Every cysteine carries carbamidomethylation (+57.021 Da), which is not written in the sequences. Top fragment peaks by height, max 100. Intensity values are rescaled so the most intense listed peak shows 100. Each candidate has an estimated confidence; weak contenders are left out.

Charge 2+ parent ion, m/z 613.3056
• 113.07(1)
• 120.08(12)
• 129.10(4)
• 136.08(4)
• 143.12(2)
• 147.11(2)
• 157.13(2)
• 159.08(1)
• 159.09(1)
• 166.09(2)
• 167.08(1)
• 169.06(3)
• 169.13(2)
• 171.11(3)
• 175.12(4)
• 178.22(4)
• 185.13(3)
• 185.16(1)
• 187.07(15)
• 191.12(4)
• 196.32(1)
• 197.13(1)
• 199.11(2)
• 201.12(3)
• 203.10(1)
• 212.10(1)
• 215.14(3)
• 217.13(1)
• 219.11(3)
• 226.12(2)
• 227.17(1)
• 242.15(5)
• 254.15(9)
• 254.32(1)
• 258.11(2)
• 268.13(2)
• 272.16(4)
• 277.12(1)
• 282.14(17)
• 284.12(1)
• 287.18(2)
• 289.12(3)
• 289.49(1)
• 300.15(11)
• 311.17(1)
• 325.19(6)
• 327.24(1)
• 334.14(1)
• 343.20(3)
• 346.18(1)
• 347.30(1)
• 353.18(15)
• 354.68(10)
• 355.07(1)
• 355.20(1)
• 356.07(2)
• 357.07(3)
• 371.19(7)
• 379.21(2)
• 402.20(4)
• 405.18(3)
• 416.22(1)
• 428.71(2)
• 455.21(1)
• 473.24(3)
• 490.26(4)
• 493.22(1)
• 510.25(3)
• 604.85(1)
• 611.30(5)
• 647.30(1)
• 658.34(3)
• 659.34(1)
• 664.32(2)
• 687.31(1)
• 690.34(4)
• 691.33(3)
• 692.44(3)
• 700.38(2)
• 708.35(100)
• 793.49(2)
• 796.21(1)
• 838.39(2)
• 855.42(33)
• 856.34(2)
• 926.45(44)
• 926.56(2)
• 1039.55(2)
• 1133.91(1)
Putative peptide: EGIAFPTMGFR
Match confidence: 99%
Other candidates: nothing close
Modifications: none; Mass error: +0.4 ppm; Matched intensity: 73%; From protein: Sulfotransferase 2A1 (SULT2A1, Q06520); Residues: 9-19; Species: Homo sapiens; Observed mass: 1224.597 Da; Cleavage: one end was not made by the enzyme; Stretches of unproven order: E1-G2, G9-F10
Fragment ions:
y1: 175.12
y3: 379.21
y4: 510.25
y5: 611.30
y6: 708.35
y6(2+): 354.68
y7: 855.42
y8: 926.45
y9: 1039.55
b2: 187.07
b3: 300.15
b4: 371.19
y4-NH3: 493.22
y6-H2O: 690.34
y7-NH3: 838.39
y8-NH3(2+): 455.21
b2-H2O: 169.06
b3-H2O: 282.14
b4-H2O: 353.18
a2: 159.08
a3: 272.16
a4: 343.20
internal-GI-CO: 143.12
internal-IA-CO: 157.13
internal-GI: 171.11
internal-IA: 185.13
internal-AF-CO: 191.12
internal-PT: 199.11
internal-AF: 219.11
internal-GIA: 242.15
internal-FPT: 346.18
Imm-F: 120.08

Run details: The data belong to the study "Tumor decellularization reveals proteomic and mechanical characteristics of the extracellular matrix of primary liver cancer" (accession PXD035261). The biological material was derived from Homo sapiens. The study characterizes the extracellular matrix of primary liver cancers (hepatocellular carcinoma and cholangiocarcinoma) by decellularizing tumor and adjacent liver tissue and profiling the matrix proteome, alongside mechanical testing. Tumor and adjacent non-tumor matrix scaffolds from patients were analyzed by label-free proteomics, some with repeat injections. Protease: trypsin. Fragment spectra were generated by HCD and measured on Orbitrap Fusion Lumos.